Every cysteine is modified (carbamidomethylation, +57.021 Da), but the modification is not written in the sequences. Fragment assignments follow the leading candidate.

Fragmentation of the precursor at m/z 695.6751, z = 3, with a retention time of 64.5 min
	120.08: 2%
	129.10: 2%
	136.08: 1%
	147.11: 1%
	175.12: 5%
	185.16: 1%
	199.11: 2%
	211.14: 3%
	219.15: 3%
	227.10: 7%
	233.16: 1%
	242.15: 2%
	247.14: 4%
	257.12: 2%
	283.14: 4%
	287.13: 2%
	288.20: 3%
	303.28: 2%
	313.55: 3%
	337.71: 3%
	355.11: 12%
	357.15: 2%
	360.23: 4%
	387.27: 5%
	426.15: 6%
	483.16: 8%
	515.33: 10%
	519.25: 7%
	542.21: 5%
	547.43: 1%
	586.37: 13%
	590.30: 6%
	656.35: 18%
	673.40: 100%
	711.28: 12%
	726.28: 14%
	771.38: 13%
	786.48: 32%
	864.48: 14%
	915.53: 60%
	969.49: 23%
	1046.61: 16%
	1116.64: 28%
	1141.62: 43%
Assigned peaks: imm(F) 120.08, y1 175.12, PE-CO internal 199.11, PE internal 227.10, SAQ internal 287.13, y2 288.20, b3 355.11, y3 387.27, b4 426.15, b5 483.16, y4 515.33, y5 586.37, y6 673.40, b7 726.28, y7 786.48, y8 915.53, y10 1141.62
Leading candidate: CPN(-nh3)AGKDFAPEEISAQVLR - 0.65; else another sequence or form - 0.35
Neutral mass: 2084.003 Da

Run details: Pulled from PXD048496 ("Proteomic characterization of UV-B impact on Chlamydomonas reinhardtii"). Source organism: Chlamydomonas reinhardtii. Conditions of this sample: material: cells, membrane-enriched pellet; treatment: control (UV-B blocked); time: 16 h; medium: High Salt Medium. Peptides were produced with trypsin as the protease. The data come from Q Exactive HF.